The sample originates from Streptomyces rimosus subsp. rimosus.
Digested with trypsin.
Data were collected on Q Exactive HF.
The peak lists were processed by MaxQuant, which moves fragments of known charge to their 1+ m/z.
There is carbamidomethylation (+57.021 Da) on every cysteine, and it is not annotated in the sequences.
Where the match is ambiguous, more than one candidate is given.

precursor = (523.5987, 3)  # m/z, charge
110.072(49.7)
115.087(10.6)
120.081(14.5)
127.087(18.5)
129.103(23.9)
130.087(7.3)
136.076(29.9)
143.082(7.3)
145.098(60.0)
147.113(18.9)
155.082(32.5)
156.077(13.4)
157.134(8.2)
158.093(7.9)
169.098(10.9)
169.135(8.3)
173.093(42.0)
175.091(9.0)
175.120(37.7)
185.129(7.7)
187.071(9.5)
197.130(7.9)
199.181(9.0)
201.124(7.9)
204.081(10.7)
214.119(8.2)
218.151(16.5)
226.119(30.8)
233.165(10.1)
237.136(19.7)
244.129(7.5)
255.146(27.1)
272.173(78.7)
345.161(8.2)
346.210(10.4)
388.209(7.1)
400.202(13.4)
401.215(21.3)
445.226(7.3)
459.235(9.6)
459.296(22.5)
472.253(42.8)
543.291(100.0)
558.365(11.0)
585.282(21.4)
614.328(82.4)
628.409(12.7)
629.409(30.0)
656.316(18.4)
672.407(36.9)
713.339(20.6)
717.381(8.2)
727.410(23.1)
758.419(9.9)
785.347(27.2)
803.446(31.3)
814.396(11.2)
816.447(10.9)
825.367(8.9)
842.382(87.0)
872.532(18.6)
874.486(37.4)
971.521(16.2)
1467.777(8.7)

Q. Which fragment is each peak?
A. 110.072 [imm(H)]; 115.087 [int AA-CO]; 136.076 [imm(Y)]; 143.082 [int AA]; 157.134 [int LA-CO]; 158.093 [y1-NH3]; 175.120 [y1]; 185.129 [int LA]; 187.071 [int GE]; 214.119 [int AAA]; 237.136 [b2]; 255.146 [y2-NH3]; 272.173 [y2]; 400.202 [b3]; 401.215 [y3]; 472.253 [y4]; 543.291 [y5]; 585.282 [b5]; 614.328 [y6]; 656.316 [b6]; 713.339 [b7]; 727.410 [y7]; 842.382 [b8]

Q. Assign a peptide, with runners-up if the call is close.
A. VHYANAGELAAAEPR
Match confidence: confident, 99%
Other possibilities: -

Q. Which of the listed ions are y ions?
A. y1, y2, y3, y4, y5, y6 and y7.